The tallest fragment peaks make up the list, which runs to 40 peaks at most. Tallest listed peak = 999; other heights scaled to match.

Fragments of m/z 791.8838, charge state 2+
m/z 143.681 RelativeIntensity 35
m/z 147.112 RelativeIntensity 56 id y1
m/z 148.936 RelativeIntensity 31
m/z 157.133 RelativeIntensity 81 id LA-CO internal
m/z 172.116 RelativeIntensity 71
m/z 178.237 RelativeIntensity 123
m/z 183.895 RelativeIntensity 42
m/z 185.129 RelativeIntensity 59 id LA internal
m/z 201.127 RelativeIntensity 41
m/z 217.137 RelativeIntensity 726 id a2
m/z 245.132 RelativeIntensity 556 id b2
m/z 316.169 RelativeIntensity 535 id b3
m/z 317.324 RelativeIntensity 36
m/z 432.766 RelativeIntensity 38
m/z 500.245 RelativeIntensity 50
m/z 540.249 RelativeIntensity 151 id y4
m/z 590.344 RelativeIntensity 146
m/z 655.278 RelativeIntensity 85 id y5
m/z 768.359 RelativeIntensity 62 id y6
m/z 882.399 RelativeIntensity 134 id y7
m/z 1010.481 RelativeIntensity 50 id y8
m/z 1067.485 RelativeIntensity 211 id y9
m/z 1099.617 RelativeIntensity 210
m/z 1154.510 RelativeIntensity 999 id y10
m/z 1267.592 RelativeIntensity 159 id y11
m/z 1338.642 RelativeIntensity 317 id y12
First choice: MLALSGQNIDDFMK (firm)
Formula: C68H111N17O22S2
Precursor mass error: -0.0 ppm
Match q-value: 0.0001
Measured neutral mass: 1581.753 Da
Residues whose order the peaks leave open: M1-L2, D11-M13

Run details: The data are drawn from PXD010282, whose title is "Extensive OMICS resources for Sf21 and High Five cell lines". The study covers Spodoptera frugiperda and Trichoplusia ni. Experimental condition: strain: High Five; material: cells; extract: tryptic peptides, high pH reversed-phase prefractionated; method: MaxQuant Andromeda peak list, HCD FTMS. Protease used: trypsin. Fragment peaks have been charge-reduced to 1+ wherever their charge could be determined.